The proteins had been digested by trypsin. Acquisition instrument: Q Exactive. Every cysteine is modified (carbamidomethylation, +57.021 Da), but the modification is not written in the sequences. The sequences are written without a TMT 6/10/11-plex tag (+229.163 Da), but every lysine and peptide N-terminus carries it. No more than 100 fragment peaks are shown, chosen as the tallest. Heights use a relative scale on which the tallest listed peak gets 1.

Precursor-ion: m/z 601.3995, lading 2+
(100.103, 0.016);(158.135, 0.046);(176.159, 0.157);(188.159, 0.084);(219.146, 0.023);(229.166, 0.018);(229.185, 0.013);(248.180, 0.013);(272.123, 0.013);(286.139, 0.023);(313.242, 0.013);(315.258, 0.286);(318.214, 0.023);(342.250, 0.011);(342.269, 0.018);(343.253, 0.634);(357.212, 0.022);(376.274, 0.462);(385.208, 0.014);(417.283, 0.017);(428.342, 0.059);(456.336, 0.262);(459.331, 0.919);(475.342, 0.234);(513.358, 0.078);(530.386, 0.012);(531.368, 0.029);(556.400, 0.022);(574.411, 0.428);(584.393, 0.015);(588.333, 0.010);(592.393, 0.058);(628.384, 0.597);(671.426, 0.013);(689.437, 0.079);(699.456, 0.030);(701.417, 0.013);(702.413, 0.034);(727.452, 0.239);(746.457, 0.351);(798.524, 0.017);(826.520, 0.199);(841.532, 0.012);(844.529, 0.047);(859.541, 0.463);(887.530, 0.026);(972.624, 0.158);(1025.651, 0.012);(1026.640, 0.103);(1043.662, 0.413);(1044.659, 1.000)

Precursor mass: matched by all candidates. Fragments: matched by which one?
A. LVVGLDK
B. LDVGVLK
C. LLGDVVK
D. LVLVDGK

LLGDVVK, option C. In terms of matched b and y ions, the counts are 4 for A, 4 for B, 12 for C and 4 for D.

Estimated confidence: 0.99
Fragment annotation: 272.123 internal-GDV, 286.139 internal-LGD, 315.258 a1, 343.253 b1, 376.274 y1, 385.208 internal-LGDV, 428.342 a2, 456.336 b2, 475.342 y2, 513.358 b3, 556.400 y3-H2O, 574.411 y3, 592.393 parent-H2O^2, 628.384 b4, 671.426 y4-H2O, 689.437 y4, 699.456 a5, 727.452 b5, 746.457 y5, 798.524 a6, 826.520 b6, 841.532 y6-H2O, 859.541 y6